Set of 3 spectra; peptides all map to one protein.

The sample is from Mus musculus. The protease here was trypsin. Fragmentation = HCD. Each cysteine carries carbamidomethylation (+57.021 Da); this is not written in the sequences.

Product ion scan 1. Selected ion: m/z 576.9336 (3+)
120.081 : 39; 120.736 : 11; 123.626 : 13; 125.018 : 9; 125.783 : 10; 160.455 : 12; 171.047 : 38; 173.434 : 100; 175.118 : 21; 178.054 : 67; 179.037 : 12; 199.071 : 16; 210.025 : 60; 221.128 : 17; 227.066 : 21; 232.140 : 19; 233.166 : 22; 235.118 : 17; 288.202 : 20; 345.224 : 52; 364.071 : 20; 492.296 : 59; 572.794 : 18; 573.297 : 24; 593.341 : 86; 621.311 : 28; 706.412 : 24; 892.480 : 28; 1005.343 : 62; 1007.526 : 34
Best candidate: EDENPHDGELTFLGR
Assignment confidence: almost certain
Fragment assignments:
175.118,y1
232.140,y2
345.224,y3
492.296,y4
593.341,y5
706.412,y6
892.480,y8
1007.526,y9
572.794,y10(2+)
621.311,y11(2+)
227.066,b2-18
1005.343,b9-18
235.118,internal PH
120.081,imm(F)
573.297,y10(2+) iso1

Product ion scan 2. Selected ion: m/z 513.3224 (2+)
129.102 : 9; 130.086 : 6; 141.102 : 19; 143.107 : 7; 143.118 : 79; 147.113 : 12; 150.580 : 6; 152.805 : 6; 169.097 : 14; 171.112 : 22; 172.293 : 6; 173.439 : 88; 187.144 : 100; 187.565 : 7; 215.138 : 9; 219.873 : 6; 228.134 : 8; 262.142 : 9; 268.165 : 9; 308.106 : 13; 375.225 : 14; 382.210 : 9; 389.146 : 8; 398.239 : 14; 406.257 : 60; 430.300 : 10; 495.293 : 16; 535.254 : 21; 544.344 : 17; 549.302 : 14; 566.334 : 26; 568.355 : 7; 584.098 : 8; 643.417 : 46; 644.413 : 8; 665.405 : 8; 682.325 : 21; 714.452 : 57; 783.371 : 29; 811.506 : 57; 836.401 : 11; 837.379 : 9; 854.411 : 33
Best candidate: TLPAVNLAVK
Assignment confidence: almost certain
Fragment assignments:
147.113,y1
430.300,y4
544.344,y5
643.417,y6
714.452,y7
811.506,y8
406.257,y8(2+)
215.138,b2
129.102,y1-18
130.086,y1-17
187.144,a2
141.102,internal PA-28
169.097,internal PA
228.134,internal NL
268.165,internal PAV
382.210,internal PAVN
398.239,internal AVNL
495.293,internal PAVNL
566.334,internal PAVNLA
Likely also present: GLATFCLDK/2 at m/z 512.76, with b2 171.112, y2 262.142, y3 375.225, y4 535.254, y5 682.325, y6 783.371, y7 854.411

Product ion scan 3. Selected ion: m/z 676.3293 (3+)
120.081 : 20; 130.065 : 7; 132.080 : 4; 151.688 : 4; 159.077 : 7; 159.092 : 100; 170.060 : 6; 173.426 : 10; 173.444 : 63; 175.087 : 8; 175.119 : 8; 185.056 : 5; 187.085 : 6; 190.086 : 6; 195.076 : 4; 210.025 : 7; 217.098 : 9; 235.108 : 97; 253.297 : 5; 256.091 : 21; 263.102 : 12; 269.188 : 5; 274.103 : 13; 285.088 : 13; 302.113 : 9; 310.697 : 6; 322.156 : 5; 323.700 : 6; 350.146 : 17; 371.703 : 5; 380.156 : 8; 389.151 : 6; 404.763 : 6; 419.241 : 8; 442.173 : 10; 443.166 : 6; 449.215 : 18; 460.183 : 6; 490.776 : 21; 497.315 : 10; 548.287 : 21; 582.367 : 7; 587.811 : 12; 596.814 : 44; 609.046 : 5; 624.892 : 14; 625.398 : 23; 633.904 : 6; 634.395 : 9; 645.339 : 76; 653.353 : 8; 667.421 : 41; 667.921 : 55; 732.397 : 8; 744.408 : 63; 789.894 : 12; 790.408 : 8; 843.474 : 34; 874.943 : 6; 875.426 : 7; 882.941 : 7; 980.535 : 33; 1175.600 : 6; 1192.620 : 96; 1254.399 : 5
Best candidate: DFWDSAIPDHVVPEMLR
Assignment confidence: almost certain
Fragment assignments:
175.119,y1
419.241,y3
548.287,y4
645.339,y5
744.408,y6
843.474,y7
980.535,y8
490.776,y8(2+)
1192.620,y10
596.814,y10(2+)
653.353,y11(2+)
732.397,y13(2+)
789.894,y14(2+)
882.941,y15(2+)
263.102,b2
1175.600,y10-17
587.811,y10-18(2+)
235.108,a2
159.077,internal SA
256.091,internal DSA-18
274.103,internal DSA
302.113,internal WD
350.146,internal PDH
449.215,internal PDHV
460.183,internal WDSA
120.081,imm(F)
159.092,imm(W)

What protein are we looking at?
ATP-dependent RNA helicase TDRD9 (Tdrd9, Q14BI7).

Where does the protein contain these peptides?
DFWDSAIPDHVVPEMLR (513-529), EDENPHDGELTFLGR (583-597), TLPAVNLAVK (827-836).

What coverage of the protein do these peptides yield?
In residues: 42 of 1383, or 3%.